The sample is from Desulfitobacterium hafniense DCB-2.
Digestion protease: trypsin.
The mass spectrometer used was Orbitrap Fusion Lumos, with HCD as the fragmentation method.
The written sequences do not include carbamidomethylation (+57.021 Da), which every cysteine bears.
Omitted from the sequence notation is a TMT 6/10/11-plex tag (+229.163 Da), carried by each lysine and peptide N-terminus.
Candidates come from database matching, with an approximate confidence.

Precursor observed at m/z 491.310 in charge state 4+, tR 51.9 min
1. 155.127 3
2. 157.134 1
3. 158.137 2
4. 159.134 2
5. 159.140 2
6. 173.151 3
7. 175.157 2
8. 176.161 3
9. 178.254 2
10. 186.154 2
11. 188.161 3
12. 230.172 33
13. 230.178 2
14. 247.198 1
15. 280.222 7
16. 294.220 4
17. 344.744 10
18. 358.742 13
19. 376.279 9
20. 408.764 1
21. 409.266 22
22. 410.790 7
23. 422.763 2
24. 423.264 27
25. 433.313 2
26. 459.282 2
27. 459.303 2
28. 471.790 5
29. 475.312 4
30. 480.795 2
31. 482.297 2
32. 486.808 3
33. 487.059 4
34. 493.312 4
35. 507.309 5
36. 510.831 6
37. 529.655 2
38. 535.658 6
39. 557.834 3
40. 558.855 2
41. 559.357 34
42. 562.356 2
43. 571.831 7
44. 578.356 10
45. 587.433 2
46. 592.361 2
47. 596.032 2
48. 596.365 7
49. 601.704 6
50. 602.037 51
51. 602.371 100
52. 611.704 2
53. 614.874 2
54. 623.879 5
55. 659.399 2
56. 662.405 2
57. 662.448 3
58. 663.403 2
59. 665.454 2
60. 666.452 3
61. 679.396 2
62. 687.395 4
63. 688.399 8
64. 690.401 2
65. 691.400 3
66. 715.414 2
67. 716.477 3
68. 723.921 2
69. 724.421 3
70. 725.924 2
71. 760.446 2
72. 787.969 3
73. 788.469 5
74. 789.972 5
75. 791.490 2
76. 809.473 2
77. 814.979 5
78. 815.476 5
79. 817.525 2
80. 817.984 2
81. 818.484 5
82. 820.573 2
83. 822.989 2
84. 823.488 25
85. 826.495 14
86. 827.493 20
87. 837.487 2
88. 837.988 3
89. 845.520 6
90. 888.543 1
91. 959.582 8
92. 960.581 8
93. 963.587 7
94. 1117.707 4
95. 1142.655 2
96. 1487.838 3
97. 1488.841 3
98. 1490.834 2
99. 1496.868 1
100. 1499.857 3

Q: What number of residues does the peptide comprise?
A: 9 residues in total.

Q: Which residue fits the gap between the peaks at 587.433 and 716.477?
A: Delta = 129.044; match: glutamate (E) (residue mass 129.043).

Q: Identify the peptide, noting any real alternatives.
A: KEEPAESKK, probability 0.99

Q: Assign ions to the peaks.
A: 559.357 is y6++, 230.172 is whole tag, 423.264 is b3++, 358.742 is b2++, 376.279 is y1, 688.399 is y8++, 571.831 is b6++, 410.790 is y3++, 845.520 is b3, 510.831 is y5++, 471.790 is b4++, 623.879 is y7++, 507.309 is b5++, 487.059 is precursor-NH3++++, 294.220 is b1++, 1117.707 is y6, 475.312 is y4++, 716.477 is b2, 486.808 is precursor-H2O++++, 614.874 is y7-H2O++, 1142.655 is b6, 679.396 is y8-H2O++, 587.433 is b1, 529.655 is b8+++, 817.525 is a3, 820.573 is y3

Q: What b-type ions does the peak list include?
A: b1, b2, b3, b4, b5, b6 and b8.

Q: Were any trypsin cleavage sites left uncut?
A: n = 2; after K1 and K8.